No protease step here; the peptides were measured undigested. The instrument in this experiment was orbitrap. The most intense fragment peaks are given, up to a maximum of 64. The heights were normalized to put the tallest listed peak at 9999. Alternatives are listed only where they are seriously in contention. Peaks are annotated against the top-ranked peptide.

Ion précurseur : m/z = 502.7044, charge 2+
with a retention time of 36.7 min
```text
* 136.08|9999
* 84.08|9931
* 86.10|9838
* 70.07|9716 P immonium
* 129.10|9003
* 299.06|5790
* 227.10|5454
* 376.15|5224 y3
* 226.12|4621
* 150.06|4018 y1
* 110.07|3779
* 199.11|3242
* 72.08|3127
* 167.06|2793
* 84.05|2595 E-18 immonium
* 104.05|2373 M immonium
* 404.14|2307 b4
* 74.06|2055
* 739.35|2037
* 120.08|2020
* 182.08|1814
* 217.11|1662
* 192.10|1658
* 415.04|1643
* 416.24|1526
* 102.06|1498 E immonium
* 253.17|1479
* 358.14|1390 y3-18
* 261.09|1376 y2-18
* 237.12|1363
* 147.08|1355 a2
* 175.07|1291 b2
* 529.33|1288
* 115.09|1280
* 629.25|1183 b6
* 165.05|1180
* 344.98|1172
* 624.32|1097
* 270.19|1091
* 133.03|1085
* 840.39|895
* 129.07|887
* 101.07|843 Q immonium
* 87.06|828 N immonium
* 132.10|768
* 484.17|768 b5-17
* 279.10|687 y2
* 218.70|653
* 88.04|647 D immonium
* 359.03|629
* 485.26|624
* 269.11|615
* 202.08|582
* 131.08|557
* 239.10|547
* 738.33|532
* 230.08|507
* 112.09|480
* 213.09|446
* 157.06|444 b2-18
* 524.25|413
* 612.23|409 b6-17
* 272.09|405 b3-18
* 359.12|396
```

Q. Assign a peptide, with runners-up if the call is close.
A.
1. SSDNPQPEM, almost certain

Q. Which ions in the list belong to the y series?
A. y1, y2 and y3.

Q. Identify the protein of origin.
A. Segment polarity protein dishevelled homolog DVL-2 (DVL2, O14641), residues 91 to 99.